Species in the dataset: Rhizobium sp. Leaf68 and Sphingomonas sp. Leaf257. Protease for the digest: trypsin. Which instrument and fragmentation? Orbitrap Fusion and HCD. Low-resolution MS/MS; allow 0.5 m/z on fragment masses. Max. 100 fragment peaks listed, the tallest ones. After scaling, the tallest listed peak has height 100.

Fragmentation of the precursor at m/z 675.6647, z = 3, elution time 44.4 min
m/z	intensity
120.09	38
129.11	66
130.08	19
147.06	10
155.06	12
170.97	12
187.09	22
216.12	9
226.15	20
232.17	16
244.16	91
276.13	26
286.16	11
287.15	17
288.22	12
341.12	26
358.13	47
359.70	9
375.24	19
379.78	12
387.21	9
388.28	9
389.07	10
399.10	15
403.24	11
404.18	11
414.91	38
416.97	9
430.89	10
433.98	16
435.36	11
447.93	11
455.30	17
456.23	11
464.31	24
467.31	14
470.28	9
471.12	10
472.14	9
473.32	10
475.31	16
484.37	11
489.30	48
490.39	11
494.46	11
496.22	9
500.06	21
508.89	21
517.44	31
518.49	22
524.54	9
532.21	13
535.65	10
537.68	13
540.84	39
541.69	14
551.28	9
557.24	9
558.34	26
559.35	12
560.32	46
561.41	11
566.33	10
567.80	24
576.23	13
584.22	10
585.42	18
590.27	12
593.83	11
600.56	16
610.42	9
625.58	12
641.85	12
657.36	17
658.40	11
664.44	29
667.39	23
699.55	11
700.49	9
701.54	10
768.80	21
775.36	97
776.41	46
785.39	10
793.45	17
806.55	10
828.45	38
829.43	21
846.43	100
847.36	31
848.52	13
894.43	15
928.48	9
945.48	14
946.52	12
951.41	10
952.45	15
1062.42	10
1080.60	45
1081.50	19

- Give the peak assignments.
  147.06  y1 +K
244.16  y2 +P
358.13  y3 +N
489.30  y4 +M
560.32  y5 +A
775.36  y7 +TN
846.43  y8 +A
945.48  y9 +V
473.32  y9 2+
566.33  y11 2+ +GE
276.13  b2 +FK
404.18  b3 +Q
517.44  b4 +L
664.44  b5 +M(+15.99)
793.45  b6 +E
894.43  b7 +T
447.93  b7 2+
951.41  b8 +G
1080.60  b9 +E
540.84  b9 2+
590.27  b10 2+ +V
768.80  b14 2+
129.11  y1-H2O
226.15  y2-H2O
657.36  y6-NH3
828.45  y8-H2O
387.21  b3-NH3
120.09  F immonium
490.39  y4 isotope
561.41  y5 isotope
776.41  y7 isotope
847.36  y8 isotope
1081.50  b9 isotope

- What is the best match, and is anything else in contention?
  FKQLM(+15.99)ETGEVATNAMNPK
Posterior probability: 99%

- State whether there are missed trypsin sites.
  1 missed, following K2.